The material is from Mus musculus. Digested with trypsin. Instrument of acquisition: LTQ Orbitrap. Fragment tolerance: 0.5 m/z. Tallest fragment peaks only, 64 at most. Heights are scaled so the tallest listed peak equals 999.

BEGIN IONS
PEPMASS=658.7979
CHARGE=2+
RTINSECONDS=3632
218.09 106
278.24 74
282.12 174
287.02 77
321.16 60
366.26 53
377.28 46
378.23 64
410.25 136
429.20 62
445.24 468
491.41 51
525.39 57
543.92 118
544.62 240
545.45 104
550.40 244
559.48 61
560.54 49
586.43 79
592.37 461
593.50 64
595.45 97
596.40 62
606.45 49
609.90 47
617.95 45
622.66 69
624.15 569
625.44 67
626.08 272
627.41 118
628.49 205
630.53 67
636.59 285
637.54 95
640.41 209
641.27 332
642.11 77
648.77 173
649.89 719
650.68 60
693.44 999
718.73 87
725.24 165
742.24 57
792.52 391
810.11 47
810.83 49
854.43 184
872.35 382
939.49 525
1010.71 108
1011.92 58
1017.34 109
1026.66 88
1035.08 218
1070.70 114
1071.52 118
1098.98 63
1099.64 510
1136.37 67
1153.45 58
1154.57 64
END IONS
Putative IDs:
1) GC(+57.02)C(+57.02)FVTFYTR(+6.02) (0.99)
Calculated monoisotopic mass: 1315.5785 Da; Explained intensity: 57%; Bond coverage: 9 of 9; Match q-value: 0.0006; Residues whose order the peaks leave open: none
Labelled peaks:
- b(2), 218.09
- y(2), 282.12
- b(3), 378.23
- y(3), 445.24
- y(8)^2, 550.40
- y(4), 592.37
- y(4) iso1, 593.50
- b(5), 624.15
- y(9)^2, 630.53
- parent-H2O^2, 649.89
- y(5), 693.44
- b(6), 725.24
- y(6), 792.52
- b(7)-H2O, 854.43
- b(7), 872.35
- y(7), 939.49
- b(8)-H2O, 1017.34
- y(8), 1099.64
- b(9), 1136.37